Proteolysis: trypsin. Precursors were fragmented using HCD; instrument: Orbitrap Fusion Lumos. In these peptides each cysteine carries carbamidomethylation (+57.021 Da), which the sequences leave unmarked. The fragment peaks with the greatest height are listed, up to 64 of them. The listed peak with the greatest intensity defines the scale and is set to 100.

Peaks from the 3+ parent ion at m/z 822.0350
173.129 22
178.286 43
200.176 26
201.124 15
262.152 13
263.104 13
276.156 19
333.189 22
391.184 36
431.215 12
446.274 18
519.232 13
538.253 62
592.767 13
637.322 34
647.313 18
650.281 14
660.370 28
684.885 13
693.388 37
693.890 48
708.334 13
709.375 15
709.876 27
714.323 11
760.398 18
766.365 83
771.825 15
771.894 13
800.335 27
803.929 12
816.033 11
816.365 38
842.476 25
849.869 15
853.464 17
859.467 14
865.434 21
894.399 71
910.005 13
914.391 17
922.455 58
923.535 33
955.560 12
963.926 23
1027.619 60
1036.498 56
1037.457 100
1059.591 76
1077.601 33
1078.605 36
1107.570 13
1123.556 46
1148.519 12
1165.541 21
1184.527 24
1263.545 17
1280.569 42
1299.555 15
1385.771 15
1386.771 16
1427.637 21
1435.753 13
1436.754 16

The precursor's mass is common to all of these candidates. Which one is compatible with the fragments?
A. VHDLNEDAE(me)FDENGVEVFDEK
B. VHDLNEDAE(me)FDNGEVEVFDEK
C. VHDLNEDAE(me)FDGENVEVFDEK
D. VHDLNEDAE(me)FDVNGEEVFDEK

Chosen: A (VHDLNEDAE(me)FDENGVEVFDEK).

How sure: good, 90%
Peak identities:
internal FD	263.104
y2	276.156
y3	391.184
b9²⁺	519.232
y4	538.253
b10²⁺	592.767
y5	637.322
b11²⁺	650.281
b6	708.334
y12²⁺	714.323
y6	766.365
b13²⁺	771.825
b14²⁺	800.335
precursor-H2O³⁺	816.033
precursor-NH3³⁺	816.365
b15²⁺	849.869
y7	865.434
b8	894.399
b16²⁺	914.391
y8	922.455
b17²⁺	963.926
y9	1036.498
b9	1037.457
y10-NH3	1148.519
y10	1165.541
b10	1184.527
y11-NH3	1263.545
y11	1280.569
b11	1299.555
y12	1427.637